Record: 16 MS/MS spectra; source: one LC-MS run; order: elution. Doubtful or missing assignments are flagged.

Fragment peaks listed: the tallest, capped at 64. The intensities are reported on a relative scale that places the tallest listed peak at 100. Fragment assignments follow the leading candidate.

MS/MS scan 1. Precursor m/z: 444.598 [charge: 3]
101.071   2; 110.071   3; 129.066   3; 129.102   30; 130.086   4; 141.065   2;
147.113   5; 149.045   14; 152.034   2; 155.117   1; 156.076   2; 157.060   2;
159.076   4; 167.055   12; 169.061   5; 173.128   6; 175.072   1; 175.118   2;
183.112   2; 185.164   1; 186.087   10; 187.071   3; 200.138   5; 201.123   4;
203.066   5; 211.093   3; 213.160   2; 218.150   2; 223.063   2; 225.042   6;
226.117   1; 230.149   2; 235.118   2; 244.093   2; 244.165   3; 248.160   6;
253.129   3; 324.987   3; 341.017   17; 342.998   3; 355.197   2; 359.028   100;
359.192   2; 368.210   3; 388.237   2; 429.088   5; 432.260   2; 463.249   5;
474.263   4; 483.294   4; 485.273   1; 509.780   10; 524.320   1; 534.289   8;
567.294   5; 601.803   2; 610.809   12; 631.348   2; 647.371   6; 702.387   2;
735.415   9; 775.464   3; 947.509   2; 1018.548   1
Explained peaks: none made
Peptide matches: not identified
Observed mass: 1330.772 Da

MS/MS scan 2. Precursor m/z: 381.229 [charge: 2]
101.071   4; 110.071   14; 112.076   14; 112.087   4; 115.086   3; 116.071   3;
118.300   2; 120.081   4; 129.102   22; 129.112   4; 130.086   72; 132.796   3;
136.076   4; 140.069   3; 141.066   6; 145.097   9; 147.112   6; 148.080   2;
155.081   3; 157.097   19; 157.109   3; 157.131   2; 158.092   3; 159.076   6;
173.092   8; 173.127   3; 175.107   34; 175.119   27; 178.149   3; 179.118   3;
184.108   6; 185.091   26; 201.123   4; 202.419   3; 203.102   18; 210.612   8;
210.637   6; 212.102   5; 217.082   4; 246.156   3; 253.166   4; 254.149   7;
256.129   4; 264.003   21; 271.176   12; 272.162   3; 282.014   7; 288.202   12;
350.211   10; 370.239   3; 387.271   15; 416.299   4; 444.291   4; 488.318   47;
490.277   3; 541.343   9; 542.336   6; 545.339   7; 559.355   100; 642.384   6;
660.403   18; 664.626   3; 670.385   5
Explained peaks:
175.119 → y1 +R
288.202 → y2 +L
387.271 → y3 +V
488.318 → y4 +T
559.355 → y5 +A
660.403 → y6 +T
203.102 → b2 +TT
157.109 → y1-H2O
158.092 → y1-NH3
271.176 → y2-NH3
541.343 → y5-H2O
185.091 → b2-H2O
256.129 → b3-H2O
175.107 → a2
145.097 → internal TA-CO
155.081 → internal TA-H2O
173.092 → internal TA
173.127 → internal TV-CO
201.123 → internal TV
254.149 → internal ATV-H2O
272.162 → internal ATV
112.087 → immonium R-NH3
129.112 → immonium R
Peptide matches:
  TTATVLR (confidence 98%)
Elemental formula: C32H60N10O11
Explained intensity: 54%
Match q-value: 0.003
Observed mass: 760.443 Da

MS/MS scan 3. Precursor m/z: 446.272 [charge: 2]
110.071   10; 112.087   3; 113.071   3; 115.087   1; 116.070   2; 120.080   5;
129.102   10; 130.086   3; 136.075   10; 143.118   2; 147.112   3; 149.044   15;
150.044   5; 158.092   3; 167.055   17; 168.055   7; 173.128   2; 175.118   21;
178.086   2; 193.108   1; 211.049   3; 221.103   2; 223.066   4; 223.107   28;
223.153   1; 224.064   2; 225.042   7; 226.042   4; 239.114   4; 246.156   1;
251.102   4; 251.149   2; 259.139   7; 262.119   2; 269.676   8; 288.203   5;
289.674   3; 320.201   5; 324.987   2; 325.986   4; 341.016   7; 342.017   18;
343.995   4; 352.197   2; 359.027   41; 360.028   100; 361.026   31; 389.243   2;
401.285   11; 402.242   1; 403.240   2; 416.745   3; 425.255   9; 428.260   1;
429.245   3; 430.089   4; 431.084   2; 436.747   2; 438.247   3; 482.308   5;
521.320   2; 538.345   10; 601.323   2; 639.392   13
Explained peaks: none made
Peptide matches: not identified
Observed mass: 890.529 Da

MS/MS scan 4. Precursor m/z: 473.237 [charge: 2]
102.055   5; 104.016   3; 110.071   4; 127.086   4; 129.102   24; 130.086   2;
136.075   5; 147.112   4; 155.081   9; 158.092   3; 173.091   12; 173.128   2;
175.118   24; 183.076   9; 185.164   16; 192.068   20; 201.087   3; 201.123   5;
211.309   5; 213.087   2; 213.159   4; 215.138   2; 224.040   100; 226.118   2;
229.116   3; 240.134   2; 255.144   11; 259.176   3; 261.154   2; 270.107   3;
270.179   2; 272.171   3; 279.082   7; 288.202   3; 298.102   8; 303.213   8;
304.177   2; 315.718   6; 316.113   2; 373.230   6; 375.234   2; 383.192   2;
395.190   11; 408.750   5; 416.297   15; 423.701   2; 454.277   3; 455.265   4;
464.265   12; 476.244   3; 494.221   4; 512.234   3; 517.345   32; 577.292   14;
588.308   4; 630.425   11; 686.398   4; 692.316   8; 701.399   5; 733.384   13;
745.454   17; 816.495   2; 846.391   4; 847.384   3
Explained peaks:
175.118 → y1 +R
375.234 → y3 +LS
577.292 → y5 +SD
692.316 → y6 +D
395.190 → y7++ +P
846.391 → y8 +G
423.701 → y8++
158.092 → y1-NH3
129.102 → a2
Peptide matches:
  VGPDSDLSR (confidence 90%)
Elemental formula: C38H64N12O16
Explained intensity: 18%
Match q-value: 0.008
Observed mass: 944.459 Da

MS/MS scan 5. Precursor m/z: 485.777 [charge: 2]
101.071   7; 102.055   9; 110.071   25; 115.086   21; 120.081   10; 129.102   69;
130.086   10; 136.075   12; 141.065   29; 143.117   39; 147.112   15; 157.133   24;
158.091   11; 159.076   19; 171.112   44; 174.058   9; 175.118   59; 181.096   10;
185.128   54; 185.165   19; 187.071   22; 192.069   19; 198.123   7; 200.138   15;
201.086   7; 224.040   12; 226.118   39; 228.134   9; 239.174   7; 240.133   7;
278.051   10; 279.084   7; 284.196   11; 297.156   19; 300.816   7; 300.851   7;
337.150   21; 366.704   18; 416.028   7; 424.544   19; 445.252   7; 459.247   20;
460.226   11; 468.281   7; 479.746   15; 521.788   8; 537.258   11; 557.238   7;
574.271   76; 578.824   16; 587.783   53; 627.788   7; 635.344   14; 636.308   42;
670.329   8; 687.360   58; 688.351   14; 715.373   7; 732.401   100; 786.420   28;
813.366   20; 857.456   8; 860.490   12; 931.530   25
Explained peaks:
175.118 → y1 +R
460.226 → y4 +GNN
574.271 → y5 +N
786.420 → y7 +VI
857.456 → y8 +A
185.128 → b2 +LA
284.196 → b3 +V
158.091 → y1-NH3
557.238 → y5-NH3
670.329 → y6-NH3
157.133 → a2
Peptide matches:
  LAVINGNNR (confidence 95%)
Elemental formula: C40H71N15O13
Explained intensity: 22%
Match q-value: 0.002
Observed mass: 969.539 Da

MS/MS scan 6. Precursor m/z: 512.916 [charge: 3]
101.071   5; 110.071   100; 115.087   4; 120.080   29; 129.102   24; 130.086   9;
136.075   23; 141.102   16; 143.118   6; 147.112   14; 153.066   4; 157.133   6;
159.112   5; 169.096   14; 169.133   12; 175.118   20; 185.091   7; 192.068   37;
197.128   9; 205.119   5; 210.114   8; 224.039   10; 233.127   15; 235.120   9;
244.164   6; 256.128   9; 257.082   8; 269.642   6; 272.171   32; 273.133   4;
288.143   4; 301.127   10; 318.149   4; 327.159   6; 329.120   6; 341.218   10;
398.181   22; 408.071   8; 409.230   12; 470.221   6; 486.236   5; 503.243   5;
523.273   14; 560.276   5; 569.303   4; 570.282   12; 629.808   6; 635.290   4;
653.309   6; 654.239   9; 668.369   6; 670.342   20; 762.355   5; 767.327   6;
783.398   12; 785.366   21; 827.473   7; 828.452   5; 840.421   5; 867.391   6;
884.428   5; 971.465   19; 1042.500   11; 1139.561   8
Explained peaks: none made
Peptide matches: unknown
Observed mass: 1535.726 Da

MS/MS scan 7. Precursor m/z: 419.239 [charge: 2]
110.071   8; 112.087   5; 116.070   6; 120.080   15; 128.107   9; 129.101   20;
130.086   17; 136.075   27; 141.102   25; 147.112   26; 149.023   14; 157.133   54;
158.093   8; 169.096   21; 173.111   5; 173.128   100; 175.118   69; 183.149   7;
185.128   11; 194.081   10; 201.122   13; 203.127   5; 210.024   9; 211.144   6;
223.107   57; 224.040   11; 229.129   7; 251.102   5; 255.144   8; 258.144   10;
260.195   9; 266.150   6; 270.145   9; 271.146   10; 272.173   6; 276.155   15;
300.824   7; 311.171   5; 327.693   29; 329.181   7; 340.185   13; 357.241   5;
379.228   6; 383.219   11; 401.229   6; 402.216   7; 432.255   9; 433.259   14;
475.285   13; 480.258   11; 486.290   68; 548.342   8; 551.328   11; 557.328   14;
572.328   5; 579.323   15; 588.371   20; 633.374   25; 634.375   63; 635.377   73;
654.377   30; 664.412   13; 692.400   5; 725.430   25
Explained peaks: none made
Peptide matches: no peptide assigned
Observed mass: 836.463 Da

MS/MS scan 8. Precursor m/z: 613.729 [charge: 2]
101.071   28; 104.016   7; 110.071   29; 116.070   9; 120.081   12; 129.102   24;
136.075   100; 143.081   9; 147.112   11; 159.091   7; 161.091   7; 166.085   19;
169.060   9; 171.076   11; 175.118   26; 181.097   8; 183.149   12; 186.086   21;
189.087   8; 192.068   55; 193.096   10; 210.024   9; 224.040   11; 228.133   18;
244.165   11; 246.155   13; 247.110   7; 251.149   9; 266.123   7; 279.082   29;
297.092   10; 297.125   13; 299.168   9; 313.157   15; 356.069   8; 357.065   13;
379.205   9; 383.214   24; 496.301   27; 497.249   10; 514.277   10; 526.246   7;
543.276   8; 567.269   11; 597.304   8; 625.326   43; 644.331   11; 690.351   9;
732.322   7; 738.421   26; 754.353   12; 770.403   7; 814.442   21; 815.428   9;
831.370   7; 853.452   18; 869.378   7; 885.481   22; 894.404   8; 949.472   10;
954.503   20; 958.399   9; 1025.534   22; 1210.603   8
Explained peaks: none made
Peptide matches: no confident match
Observed mass: 1225.443 Da
Several fragments fit a peptide of similar m/z: VM[Oxidation]IHQPLGGYQGQATDIEIHAR/4 at m/z 613.31, with y1 175.118, y2 246.155, b2 247.110, y3 383.214, y4 496.301, y6 738.421, y7 853.452, y8 954.503, y9 1025.534

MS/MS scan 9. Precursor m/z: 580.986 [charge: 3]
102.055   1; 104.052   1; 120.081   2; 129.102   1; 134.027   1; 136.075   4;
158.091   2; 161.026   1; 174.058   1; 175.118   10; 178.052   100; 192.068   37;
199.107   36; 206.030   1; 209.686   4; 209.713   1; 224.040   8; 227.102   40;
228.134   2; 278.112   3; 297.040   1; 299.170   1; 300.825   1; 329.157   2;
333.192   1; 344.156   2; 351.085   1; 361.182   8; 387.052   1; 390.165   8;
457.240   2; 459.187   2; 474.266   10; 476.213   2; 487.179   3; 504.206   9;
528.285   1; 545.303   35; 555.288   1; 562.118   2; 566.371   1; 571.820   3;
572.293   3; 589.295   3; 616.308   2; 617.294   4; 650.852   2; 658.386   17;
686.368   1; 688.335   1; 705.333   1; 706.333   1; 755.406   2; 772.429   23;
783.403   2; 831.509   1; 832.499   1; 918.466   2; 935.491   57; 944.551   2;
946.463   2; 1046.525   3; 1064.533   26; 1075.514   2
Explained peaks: none made
Peptide matches: no peptide assigned
Observed mass: 1739.936 Da

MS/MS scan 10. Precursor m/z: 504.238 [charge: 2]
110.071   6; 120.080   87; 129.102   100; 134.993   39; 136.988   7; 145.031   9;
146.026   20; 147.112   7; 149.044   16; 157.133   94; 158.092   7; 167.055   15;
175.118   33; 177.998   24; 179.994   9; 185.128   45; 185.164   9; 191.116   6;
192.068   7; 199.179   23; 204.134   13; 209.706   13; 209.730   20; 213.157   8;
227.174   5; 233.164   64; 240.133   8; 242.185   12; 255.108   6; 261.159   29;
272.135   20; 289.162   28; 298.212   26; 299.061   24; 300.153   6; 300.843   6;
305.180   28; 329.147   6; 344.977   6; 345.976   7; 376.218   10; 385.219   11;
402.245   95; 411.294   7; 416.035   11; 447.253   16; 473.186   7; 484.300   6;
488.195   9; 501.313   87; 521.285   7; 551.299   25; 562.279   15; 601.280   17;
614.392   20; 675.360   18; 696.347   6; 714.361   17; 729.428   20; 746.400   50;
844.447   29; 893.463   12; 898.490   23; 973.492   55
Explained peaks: none made
Peptide matches: none found
Observed mass: 1006.461 Da
Several fragments fit a peptide of similar m/z: ALLLKEDDIVINR/3 at m/z 504.63, with y1 175.118, b2 185.128, y2 289.162, b3 298.212, y3 402.245, b4 411.294, y4 501.313, y6 729.428, y7 844.447, b8 898.490, y8 973.492

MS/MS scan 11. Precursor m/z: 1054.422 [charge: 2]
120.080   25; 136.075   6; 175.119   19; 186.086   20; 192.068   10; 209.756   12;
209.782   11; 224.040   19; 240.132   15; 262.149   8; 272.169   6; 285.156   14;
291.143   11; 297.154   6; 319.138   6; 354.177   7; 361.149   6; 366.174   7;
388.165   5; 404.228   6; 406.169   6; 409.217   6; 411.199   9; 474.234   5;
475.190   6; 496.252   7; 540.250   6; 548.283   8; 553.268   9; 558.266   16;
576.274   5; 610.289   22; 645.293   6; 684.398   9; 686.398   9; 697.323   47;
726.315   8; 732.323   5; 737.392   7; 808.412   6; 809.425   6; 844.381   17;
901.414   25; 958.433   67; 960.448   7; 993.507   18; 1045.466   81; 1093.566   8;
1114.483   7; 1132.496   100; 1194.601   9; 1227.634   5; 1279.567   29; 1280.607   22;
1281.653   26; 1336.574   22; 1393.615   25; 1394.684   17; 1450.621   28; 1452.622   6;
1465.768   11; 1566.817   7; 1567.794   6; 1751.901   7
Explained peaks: none made
Peptide matches: unidentified
Observed mass: 2106.829 Da

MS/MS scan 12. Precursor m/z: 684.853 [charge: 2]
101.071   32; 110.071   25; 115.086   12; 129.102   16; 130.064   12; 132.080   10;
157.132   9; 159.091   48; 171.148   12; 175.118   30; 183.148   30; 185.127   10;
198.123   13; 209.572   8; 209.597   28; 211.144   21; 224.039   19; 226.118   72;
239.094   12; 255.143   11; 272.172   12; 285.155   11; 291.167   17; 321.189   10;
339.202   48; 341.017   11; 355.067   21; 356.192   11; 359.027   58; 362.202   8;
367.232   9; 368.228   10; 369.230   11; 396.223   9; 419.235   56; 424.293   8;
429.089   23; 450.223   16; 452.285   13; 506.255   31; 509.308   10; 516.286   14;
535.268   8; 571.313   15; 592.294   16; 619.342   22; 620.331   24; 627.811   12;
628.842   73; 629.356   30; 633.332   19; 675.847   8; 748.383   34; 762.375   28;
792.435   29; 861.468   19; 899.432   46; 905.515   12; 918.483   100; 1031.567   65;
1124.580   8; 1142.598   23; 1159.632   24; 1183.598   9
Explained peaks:
175.118 → y1 +R
516.286 → y5
792.435 → y7 +YI
905.515 → y8 +I
675.847 → p-H2O++
Peptide matches:
  SSASMIYIGNLGR (confidence 35%)
Observed mass: 1367.691 Da
Probably mixed in: LPQLGIELSGAGSK/2 at m/z 685.39, with b2 211.144, y3 291.167, b3 339.202, y4 362.202, b4 452.285, y6 506.255, b5 509.308, y7 619.342, y8 748.383, y9 861.468, y10 918.483, y11 1031.567, y12 1159.632

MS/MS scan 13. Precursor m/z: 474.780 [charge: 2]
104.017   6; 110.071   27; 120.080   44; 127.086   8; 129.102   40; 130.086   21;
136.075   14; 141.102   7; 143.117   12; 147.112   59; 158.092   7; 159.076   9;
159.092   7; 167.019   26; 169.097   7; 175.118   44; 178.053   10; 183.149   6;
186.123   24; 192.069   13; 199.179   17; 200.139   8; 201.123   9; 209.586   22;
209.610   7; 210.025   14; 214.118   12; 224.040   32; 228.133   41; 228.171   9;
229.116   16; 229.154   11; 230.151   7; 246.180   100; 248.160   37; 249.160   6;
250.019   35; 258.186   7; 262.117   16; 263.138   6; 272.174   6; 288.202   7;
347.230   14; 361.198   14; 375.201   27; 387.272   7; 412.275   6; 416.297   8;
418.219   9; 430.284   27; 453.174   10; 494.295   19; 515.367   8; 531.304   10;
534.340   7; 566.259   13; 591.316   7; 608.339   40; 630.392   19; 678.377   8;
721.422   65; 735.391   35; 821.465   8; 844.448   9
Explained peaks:
147.112 → y1 +K
248.160 → y2 +T
347.230 → y3 +V
494.295 → y4 +F
608.339 → y5 +N
721.422 → y6 +L
228.133 → b3 +GGI
129.102 → y1-H2O
130.086 → y1-NH3
230.151 → y2-H2O
591.316 → y5-NH3
200.139 → a3
375.201 → internal LNF
120.080 → immonium F
Peptide matches:
  GGILNFVTK (confidence 95%)
Elemental formula: C44H73N11O12
Explained intensity: 36%
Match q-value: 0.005
Observed mass: 947.545 Da

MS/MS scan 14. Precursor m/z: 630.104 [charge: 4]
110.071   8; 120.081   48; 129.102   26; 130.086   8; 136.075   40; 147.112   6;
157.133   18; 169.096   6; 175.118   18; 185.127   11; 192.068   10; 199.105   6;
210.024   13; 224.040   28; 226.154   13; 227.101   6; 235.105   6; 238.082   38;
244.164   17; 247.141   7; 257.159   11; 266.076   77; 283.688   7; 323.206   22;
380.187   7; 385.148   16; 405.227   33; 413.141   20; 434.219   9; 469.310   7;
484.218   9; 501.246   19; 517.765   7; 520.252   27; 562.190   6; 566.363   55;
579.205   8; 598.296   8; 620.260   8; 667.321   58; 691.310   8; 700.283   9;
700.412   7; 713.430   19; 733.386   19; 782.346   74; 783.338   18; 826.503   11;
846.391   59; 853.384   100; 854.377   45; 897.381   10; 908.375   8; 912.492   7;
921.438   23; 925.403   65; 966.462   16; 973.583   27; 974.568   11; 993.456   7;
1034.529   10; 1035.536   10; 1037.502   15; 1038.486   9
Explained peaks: none made
Peptide matches: not identified
Observed mass: 2516.387 Da
Several fragments fit a peptide of similar m/z: FKDNDYAAIADFDMVR/3 at m/z 630.96, with y1 175.118, y3 405.227, y4 520.252, y5 667.321, y6 782.346, y7 853.384, b8 925.403, y9 1037.502, b9 1038.486

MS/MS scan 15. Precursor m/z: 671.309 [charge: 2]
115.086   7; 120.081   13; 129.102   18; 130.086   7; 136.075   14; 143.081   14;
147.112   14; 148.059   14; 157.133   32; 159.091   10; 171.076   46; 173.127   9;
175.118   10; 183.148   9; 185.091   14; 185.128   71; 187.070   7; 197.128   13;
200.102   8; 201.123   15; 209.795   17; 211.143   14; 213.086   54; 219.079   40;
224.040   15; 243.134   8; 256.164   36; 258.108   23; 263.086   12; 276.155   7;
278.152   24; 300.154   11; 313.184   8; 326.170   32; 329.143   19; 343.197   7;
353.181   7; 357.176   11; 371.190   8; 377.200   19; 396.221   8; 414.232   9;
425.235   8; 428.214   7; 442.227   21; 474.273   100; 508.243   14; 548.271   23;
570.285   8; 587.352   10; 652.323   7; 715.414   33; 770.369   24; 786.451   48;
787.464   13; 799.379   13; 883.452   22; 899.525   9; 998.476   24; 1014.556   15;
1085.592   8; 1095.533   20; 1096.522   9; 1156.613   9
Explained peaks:
147.112 → y1 +K
276.155 → y2 +E
377.200 → y3 +T
508.243 → y4 +M
770.369 → y6 +VY
883.452 → y7 +L
442.227 → y7++
998.476 → y8 +D
1095.533 → y9 +P
548.271 → y9++
129.102 → y1-H2O
130.086 → y1-NH3
219.079 → a2
326.170 → internal PDL
425.235 → internal PDLV
136.075 → immonium Y
Peptide matches:
  DMPDLVYMTEK (confidence 98%)
Elemental formula: C58H92N12O20S2
Explained intensity: 26%
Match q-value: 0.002
Observed mass: 1340.603 Da

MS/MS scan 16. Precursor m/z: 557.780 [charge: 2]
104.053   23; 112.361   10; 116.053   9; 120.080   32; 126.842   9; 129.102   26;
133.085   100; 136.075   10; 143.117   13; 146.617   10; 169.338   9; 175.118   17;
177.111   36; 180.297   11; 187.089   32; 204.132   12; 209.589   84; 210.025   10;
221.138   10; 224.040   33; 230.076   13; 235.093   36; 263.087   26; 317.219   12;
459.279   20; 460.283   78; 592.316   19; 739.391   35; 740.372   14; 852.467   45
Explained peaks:
175.118 → y1 +R
592.316 → y5
852.467 → y7 +IF
263.087 → b2 +MM
235.093 → a2
104.053 → immonium M
120.080 → immonium F
Peptide matches:
  MMIFNVFGR (confidence 80%)
Observed mass: 1113.545 Da

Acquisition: Cleavage enzyme: trypsin. The instrument was Q Exactive HF.